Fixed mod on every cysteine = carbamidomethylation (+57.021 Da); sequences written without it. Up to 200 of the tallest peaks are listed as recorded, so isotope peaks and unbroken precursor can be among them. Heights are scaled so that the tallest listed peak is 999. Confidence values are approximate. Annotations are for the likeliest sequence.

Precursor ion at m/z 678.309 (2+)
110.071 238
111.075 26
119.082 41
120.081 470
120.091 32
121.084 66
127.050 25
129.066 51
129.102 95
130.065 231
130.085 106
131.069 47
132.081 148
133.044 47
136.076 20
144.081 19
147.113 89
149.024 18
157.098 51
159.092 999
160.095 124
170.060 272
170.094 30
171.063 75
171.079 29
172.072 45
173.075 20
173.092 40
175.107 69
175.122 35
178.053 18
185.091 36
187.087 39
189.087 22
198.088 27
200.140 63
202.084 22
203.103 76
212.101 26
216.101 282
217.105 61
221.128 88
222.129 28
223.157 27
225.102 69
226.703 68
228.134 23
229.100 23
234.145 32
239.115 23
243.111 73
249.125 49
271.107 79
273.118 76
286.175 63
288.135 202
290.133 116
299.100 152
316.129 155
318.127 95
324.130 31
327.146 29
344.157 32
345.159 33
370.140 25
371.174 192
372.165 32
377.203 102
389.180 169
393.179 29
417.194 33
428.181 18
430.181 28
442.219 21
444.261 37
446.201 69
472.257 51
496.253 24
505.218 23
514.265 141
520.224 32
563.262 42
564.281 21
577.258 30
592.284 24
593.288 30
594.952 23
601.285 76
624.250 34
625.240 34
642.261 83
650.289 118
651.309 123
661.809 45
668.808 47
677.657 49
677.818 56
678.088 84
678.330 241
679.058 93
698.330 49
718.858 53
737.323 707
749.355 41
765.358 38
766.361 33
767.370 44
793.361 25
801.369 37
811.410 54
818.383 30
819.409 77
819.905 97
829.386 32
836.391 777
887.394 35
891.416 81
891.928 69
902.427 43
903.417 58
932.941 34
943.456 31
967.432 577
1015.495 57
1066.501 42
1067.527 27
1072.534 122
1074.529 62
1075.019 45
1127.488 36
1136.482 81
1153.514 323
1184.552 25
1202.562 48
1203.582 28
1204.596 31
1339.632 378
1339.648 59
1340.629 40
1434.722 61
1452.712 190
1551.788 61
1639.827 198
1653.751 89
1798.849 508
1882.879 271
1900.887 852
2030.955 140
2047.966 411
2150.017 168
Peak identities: 133.044 imm. C(cam); 159.092 imm. W; 160.095 imm. W isotope; 175.107 a2; 175.122 y1; 185.091 b2-H2O; 203.103 b2; 371.174 b3-H2O; 389.180 b3; 417.194 internal WMV; 520.224 b4; 563.262 y4; 577.258 y9^2+; 601.285 b5-H2O; 650.289 y5; 737.323 y6; 765.358 a7; 766.361 a7 isotope; 793.361 b7; 818.383 y7-H2O; 836.391 y7; 967.432 y8; 1136.482 y9-NH3; 1153.514 y9
First choice: TTWMVSSCEVR (very high)
Calculated mass: 1354.6010 Da
Share of listed intensity explained: 30%
Cleavages seen: 7 of 10
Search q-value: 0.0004
From protein: Neuralized-like protein 4 (NEURL4, Q96JN8)
Taxon: Homo sapiens
Observed mass: 1354.603 Da
Residues the ladder does not order: C8-V10

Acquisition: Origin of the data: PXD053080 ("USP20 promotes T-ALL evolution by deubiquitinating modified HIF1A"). The specimen is from Homo sapiens. Conditions of this sample: material: cell lysate immunoprecipitate; genotype: USP20-Flag overexpression; treatment: anti-Flag (USP20-Flag) pull-down. Digestion of the proteins employed trypsin. Measured on Orbitrap Exploris 480. These are deconvoluted peaks, so an ion of higher charge, the precursor included, can appear at its 1+ m/z.